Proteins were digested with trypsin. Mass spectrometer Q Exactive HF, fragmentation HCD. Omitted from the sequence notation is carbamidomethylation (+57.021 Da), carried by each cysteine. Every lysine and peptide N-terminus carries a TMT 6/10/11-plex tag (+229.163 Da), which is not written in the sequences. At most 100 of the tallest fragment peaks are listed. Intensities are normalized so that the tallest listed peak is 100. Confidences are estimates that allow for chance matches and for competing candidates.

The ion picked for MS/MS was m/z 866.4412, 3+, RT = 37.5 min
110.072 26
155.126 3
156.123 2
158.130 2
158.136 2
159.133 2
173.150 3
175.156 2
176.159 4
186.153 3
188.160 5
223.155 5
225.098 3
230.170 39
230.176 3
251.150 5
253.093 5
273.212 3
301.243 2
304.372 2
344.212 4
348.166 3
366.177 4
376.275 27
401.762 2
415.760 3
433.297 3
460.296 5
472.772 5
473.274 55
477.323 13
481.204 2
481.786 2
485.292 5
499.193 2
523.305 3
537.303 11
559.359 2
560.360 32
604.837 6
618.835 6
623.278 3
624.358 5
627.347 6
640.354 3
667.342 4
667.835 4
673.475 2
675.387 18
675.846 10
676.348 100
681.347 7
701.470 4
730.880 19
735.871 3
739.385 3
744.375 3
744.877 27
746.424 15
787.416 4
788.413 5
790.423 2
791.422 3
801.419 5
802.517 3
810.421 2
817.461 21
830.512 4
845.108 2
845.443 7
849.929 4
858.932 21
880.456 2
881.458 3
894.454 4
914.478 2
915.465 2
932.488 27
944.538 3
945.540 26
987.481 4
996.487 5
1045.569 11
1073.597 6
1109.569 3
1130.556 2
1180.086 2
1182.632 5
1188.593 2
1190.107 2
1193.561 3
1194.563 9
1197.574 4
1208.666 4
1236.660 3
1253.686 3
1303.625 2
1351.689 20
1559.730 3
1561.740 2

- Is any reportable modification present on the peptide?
  Modified: yes (oxidation on M14).

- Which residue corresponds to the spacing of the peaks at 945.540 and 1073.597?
  The difference is 128.057, which corresponds to glutamine (Q), residue mass 128.059.

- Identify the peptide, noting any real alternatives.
  NKEDQYDHLDAADM[+15.9949]TK
Confidence: 0.99

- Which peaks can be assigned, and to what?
  y1 at 376.28; y2 at 477.32; y3 at 624.36; y4 at 739.39; y5 at 810.42; y6 at 881.46; y7 at 996.49; y8 at 1109.57; b1 at 344.21; b2 at 701.47; b3 at 830.51; b3(2+) at 415.76; b4 at 945.54; b4(2+) at 473.27; b5 at 1073.60; b5(2+) at 537.30; b6 at 1236.66; b6(2+) at 618.84; b7 at 1351.69; b7(2+) at 676.35; b8(2+) at 744.88; b9(2+) at 801.42; b10(2+) at 858.93; b11(2+) at 894.45; b13(2+) at 987.48; y2-NH3 at 460.30; y3-CH4SO at 560.36; y4-CH4SO at 675.39; y5-CH4SO at 746.42; y6-CH4SO at 817.46; y7-CH4SO at 932.49; y8-CH4SO at 1045.57; y9-CH4SO at 1182.63; b7-H2O(2+) at 667.34; b7-NH3(2+) at 667.84; b8-H2O(2+) at 735.87; b10-H2O(2+) at 849.93; a2 at 673.48; a3 at 802.52; a6 at 1208.67; p-CH4SO(3+) at 845.11; internal HL-CO at 223.16; internal DH-CO at 225.10; internal HL at 251.15; internal DH at 253.09; internal DHL at 366.18; internal DHLD at 481.20; imm(H) at 110.07; intact tag at 230.17